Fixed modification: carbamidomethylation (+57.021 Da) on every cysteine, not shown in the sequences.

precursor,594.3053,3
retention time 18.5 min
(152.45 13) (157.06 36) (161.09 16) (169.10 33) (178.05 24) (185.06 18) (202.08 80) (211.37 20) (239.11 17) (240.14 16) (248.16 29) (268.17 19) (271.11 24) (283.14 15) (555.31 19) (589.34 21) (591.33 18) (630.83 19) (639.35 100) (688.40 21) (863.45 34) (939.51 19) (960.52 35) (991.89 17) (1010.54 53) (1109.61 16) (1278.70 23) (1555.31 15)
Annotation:
248.16	y2 +TK
589.34	y5 +NNL
688.40	y6 +V
939.51	y8 +NH
1010.54	y9 +A
1109.61	y10 +V
555.31	y10²⁺
639.35	y12²⁺ +PA
202.08	b2 +SN
185.06	b2-NH3
271.11	b3-H2O
169.10	int PA
268.17	int PAV
283.14	int NPA
Best match: SNSTNPAVANHVNNLTK
How sure: very high
Could also be: none close
Calculated mass: 1779.8864 Da | Error: +4.3 ppm | Bond coverage: 8 of 16 | Precursor neutral mass: 1779.894 Da

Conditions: The sample: organism: Plasmodium falciparum; strain: NF54; extract: streptavidin pull-down of biotinylated proteins; method: nanoLC-MS/MS Orbitrap Exploris 480 DDA positive mode. The proteins underwent trypsin digestion. Fragment ions were generated by HCD.